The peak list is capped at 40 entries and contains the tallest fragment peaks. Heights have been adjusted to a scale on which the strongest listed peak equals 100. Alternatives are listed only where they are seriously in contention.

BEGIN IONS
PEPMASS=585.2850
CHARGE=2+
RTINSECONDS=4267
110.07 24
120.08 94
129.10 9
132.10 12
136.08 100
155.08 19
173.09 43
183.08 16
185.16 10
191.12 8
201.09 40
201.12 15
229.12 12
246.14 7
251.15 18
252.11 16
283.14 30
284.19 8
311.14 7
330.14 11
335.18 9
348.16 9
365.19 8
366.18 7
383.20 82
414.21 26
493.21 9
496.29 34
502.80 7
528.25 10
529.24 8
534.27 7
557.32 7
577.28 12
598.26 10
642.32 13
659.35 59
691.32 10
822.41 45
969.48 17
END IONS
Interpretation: EAFYYIHNL [99%]
PTMs: none
Calculated mass: 1168.5553 Da
Mass error: +0.1 ppm
Protein match: Alpha-adducin (ADD1, P35611)
Location: 313-321
Taxon: Homo sapiens
Measured neutral mass: 1168.555 Da
Peak annotations: 132.10: y1, 246.14: y2, 383.20: y3, 496.29: y4, 659.35: y5, 822.41: y6, 969.48: y7, 201.09: b2, 348.16: b3, 229.12: y2-NH3, 365.19: y3-H2O, 366.18: y3-NH3, 642.32: y5-NH3, 183.08: b2-H2O, 330.14: b3-H2O, 493.21: b4-H2O, 173.09: a2, 251.15: internal-IH, 252.11: internal-HN, 283.14: internal-FY-CO, 311.14: internal-FY, 414.21: internal-YIH, 528.25: internal-YIHN, 577.28: internal-YYIH, 110.07: Imm-H, 120.08: Imm-F, 136.08: Imm-Y

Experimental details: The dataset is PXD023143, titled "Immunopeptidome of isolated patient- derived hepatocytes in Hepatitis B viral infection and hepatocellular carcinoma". Taxon: Homo sapiens. The workflow contained no protease digestion step. Spectra were acquired by HCD fragmentation; the instrument was Orbitrap Fusion Lumos.